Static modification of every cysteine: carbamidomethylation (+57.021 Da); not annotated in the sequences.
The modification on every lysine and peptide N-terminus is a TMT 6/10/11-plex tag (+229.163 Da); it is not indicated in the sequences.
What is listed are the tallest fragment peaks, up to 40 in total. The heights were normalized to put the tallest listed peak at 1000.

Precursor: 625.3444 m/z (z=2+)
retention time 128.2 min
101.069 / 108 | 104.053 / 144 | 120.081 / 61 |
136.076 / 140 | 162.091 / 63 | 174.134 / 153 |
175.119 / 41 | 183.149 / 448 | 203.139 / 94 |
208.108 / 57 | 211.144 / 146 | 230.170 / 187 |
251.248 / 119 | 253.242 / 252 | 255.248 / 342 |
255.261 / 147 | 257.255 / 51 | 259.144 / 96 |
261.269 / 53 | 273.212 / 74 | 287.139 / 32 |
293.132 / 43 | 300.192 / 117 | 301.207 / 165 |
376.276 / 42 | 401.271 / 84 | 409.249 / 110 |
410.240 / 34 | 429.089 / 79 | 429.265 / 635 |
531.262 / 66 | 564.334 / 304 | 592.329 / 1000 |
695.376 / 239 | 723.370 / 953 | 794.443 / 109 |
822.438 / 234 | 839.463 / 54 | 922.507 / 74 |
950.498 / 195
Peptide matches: {"AQYMVQPLA": "secure"}
Formula: C54[13C]4H93N12[15N]O15S
Bonds covered: 7 of 8
Observed mass: 1248.674 Da
Peptide ends: one end was not made by the enzyme
Residues the ladder does not order: L8-A9
Peaks accounted for: 101.069 [imm. Q] | 104.053 [imm. M] | 136.076 [imm. Y] | 183.149 [PL-CO internal] | 203.139 [y2] | 211.144 [PL internal] | 230.170 [tag ion] | 273.212 [a1] | 300.192 [y3] | 301.207 [b1] | 401.271 [a2] | 410.240 [y4-H2O] | 429.265 [b2] | 564.334 [a3] | 592.329 [b3] | 695.376 [a4] | 723.370 [b4] | 794.443 [a5] | 822.438 [b5] | 922.507 [a6] | 950.498 [b6]

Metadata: The sample is from Cyprinodon variegatus. Experimental condition: run type: fraction series; material: liver; sex: male; TMT mix: 5 ethinyl estradiol 100 ng/L pools and 5 solvent control (DMSO) pools; time: 7 days exposure. The proteins had been digested by trypsin. The mass spectrometer was LTQ Orbitrap Elite.